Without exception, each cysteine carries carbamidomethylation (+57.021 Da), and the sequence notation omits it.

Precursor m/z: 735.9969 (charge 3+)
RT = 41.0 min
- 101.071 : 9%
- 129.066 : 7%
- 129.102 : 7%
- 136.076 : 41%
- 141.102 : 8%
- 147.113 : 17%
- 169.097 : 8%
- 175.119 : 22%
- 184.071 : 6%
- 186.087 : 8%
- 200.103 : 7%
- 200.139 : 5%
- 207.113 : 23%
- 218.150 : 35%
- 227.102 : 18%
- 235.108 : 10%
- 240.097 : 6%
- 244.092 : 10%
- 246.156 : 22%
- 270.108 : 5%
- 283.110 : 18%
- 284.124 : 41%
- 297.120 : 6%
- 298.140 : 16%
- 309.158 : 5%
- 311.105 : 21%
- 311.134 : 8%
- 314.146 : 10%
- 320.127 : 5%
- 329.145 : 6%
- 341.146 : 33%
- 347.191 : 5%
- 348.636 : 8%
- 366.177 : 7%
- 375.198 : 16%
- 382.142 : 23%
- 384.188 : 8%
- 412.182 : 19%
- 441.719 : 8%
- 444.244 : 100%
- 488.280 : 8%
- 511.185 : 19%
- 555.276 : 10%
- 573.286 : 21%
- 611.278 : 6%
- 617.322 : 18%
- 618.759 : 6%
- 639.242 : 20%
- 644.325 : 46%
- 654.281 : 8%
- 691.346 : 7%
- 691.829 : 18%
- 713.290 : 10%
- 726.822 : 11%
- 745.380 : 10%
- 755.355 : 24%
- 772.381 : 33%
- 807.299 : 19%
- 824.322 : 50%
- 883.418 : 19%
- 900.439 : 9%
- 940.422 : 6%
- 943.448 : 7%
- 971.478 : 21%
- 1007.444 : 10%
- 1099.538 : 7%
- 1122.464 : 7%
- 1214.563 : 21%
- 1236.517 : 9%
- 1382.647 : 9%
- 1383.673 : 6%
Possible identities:
1) M(ox)YAEQGQPADGAAQQAEPEAK - firm, 99%
Mods: oxidation on M1 | Chemical formula: C91H140N26O36S | Cleavages seen: 16 of 20 | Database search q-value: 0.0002 | Order not fixed by the main ion series: M1-Y2, G6-Q7, P8-A9, G11-A12
Labelled peaks:
- 444.244: y4
- 824.322: b7
- 644.325: y6
- 284.124: int PAD
- 136.076: imm. Y
- 218.150: y2
- 341.146: int PADG
- 772.381: y7
- 755.355: y7-NH3
- 207.113: int YA-CO
- 382.142: b3
- 311.105: b2
- 971.478: y9
- 573.286: y5
- 1214.563: y12
- 639.242: b5
- 883.418: y8-NH3
- 807.299: b7-NH3
- 412.182: int QPAD
- 511.185: b4
- 283.110: a2
- 227.102: int EP
- 691.829: y14++
- 147.113: y1
- 298.140: int AEP
- 314.146: int QGQ
- 235.108: int YA
- 244.092: int ADG
- 555.276: y5-H2O
- 1382.647: y14
- 101.071: imm. Q
- 900.439: y8
- 141.102: int PA-CO
- 169.097: int PA
- 441.719: y8-H2O++
- 186.087: int QG
- 311.134: int AEQ-H2O
- 129.066: int GA
- 200.103: int AQ
- 129.102: y1-H2O
- 1099.538: y11
- 329.145: int AEQ
- 347.191: y3
- 200.139: y2-H2O

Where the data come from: The protein sample was treated with trypsin for digestion. The instrument used was Q Exactive HF.